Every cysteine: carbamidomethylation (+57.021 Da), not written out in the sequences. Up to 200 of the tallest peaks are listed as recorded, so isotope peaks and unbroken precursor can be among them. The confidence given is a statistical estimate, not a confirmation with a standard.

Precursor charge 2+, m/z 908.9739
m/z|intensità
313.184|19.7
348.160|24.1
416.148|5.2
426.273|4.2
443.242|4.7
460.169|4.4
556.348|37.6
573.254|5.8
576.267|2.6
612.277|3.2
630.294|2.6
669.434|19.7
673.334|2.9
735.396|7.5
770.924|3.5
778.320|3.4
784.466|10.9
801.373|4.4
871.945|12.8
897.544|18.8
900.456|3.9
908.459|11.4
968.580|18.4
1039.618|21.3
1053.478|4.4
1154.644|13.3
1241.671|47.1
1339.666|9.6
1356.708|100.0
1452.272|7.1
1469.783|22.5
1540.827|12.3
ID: EFAIDSDAALDLPSKPK (99%)
Molecular formula: C81H129N19O28; Monoisotopic mass: 1815.9254 Da; Bonds covered: 11 of 16; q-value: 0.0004; Observed mass: 1815.933 Da
Fragment matches: 348.16 = b_3, 426.27 = internal LPSK, 556.35 = y_5, 576.27 = b_5, 669.43 = y_6, 735.40 = y_14 2+, 770.92 = y_15 2+, 778.32 = b_7, 784.47 = y_7, 897.54 = y_8, 900.46 = prec-NH3 2+, 968.58 = y_9, 1039.62 = y_10, 1154.64 = y_11, 1241.67 = y_12, 1339.67 = y_13-NH3, 1356.71 = y_13, 1469.78 = y_14, 1540.83 = y_15

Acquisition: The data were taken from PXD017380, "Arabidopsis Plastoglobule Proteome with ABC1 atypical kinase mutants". This one is from Arabidopsis thaliana. The proteins underwent trypsin digestion. The spectra were recorded on Q Exactive.